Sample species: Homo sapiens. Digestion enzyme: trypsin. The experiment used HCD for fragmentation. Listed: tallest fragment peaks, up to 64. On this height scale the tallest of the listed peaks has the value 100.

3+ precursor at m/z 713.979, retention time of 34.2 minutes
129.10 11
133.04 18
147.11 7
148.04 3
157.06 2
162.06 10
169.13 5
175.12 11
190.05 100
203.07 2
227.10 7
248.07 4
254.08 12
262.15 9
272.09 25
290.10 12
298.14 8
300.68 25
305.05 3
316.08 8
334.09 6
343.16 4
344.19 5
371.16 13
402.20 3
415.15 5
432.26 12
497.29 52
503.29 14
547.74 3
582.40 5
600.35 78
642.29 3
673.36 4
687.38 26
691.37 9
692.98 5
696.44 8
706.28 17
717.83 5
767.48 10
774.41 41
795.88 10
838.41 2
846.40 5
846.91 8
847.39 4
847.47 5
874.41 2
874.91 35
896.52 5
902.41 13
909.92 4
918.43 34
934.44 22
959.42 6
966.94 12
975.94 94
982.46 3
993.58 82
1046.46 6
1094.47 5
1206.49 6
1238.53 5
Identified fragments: 190.05 -> b1 | 975.94 -> y19++ | 600.35 -> y6 | 774.41 -> y8 | 874.91 -> y17++ | 918.43 -> y18++ | 687.38 -> y7 | 300.68 -> y6++ | 934.44 -> y9 | 133.04 -> immonium C(cam) | 706.28 -> b6 | 503.29 -> y5 | 902.41 -> b8 | 966.94 -> y19-H2O++ | 432.26 -> y4 | 175.12 -> y1 | 795.88 -> y15++ | 162.06 -> a1 | 262.15 -> y2 | 846.91 -> y16++ isotope | 959.42 -> b9 | 1206.49 -> b11 | 1046.46 -> b10 | 1238.53 -> y12 | 846.40 -> y16++ | 717.83 -> y14++ | 1094.47 -> y10 | 344.19 -> y7++ | 343.16 -> int(SSPA) | 248.07 -> int(SC(cam)) | 909.92 -> y18-NH3++ | 642.29 -> b6-CH4SO | 547.74 -> y10++ | 982.46 -> b10-CH4SO | 838.41 -> b8-CH4SO | 874.41 -> a8 | 203.07 -> int(DS)
Peptide call: (ac)-M(ox)DSGTRPVGSC(cam)C(cam)SSPAGLSR (0.99)
Chemical formula: C82H138N28O33S3; Calculated monoisotopic mass: 2138.9143 Da; Intensity explained: 68%; Bond coverage: 17 of 19; Species: Homo sapiens